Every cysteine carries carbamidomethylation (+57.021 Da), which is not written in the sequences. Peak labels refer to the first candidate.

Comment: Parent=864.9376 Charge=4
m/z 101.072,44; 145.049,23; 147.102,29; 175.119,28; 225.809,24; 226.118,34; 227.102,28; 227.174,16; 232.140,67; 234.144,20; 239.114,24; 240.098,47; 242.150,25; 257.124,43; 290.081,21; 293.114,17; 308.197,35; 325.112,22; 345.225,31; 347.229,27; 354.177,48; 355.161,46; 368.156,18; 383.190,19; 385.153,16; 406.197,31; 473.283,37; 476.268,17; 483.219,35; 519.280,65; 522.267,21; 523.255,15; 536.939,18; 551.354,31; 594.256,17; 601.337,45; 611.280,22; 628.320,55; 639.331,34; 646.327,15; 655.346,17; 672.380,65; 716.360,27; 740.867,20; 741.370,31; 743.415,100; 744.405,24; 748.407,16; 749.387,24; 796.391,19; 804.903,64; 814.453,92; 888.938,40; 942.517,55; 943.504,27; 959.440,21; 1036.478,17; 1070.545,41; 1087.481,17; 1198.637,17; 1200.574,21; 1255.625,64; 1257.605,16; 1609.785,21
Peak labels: y1 175.12 | y2 232.14 | y3 345.23 | y4 473.28 | y5 601.34 | y6 672.38 | y7 743.42 | y8 814.45 | y9 942.52 | y11 1198.64 | b2 242.15 | b6 748.41 | b10 1255.63 | b10^2+ 628.32 | b12^2+ 740.87 | b13^2+ 804.90 | b13^3+ 536.94 | b15^2+ 888.94 | b20^3+ 796.39 | y6-17 655.35 | QP internal 226.12 | PE internal 227.10 | QQ internal 257.12 | QQP internal 354.18 | PEQ internal 355.16 | PEQQ internal 483.22 | PQQPA internal 522.27 | PAPEQ internal 523.26 | PEQQQ internal 611.28 | immonium Q 101.07 | b12^2+ isotope 741.37
Suggested sequence: LQHQQLHNQQPQQPAPEQQQQQAAAQQLGR (confidence 99%)
Modified residues: none
Formula: C144H230N52O48
Monoisotopic mass: 3455.7155 Da
Precursor error: +1.7 ppm
Explained intensity: 60%
Bond coverage: 17 of 29
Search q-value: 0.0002
Source protein: Cyclic nucleotide-binding domain-containing protein (CHLRE_08g367950v5, A0A2K3DH11)
Residues: 1255-1284
Observed mass: 3455.721 Da
Order taken from the database: L1-Q2, H3-L6, H7-Q10, P11-Q12, P14-A15, P16-Q19

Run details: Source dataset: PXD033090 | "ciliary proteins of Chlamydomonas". The sample under study is from Chlamydomonas reinhardtii. Recorded for this sample: strain: 21gr (CC-1690, mt+); genotype: wild type; material: cilia. Protease used: trypsin. The fragmentation method was HCD, and the measurements were made on Q Exactive HF.